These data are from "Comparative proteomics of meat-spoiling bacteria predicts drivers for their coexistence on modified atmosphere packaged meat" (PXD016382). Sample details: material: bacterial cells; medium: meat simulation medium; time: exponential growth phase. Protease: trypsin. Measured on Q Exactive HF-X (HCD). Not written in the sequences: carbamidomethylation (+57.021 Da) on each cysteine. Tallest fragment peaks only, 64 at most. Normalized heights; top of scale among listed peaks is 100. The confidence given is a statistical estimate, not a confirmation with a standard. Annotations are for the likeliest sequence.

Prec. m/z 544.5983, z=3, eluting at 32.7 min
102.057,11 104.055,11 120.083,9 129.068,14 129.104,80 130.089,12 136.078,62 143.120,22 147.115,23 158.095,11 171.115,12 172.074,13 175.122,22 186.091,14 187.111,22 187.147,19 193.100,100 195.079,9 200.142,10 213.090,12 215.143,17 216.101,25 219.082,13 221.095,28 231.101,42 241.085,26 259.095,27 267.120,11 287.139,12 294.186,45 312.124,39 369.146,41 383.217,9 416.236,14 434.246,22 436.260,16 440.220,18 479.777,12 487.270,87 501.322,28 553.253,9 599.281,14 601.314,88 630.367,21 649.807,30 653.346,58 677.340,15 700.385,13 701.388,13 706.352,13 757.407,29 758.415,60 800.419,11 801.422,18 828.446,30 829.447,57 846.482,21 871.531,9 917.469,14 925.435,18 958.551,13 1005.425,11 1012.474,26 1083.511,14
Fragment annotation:
147.115,y1
294.186,y2
925.435,y8
1012.474,y9
1083.511,y10
599.281,y11(2+)
649.807,y12(2+)
706.352,y13(2+)
221.095,b2
129.104,y1-18
130.089,y1-17
193.100,a2
216.101,internal ASG
287.139,internal TNA
102.057,imm. E
120.083,imm. F
136.078,imm. Y
Best match: GYITNASGSEDKDFK, very strong
Calculated mass: 1630.7475 Da; Precursor mass error: +15.7 ppm; Backbone bonds with an ion: 8 of 14; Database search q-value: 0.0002; Observed mass: 1630.773 Da; Stretches of unproven order: G1-Y2, G8-D13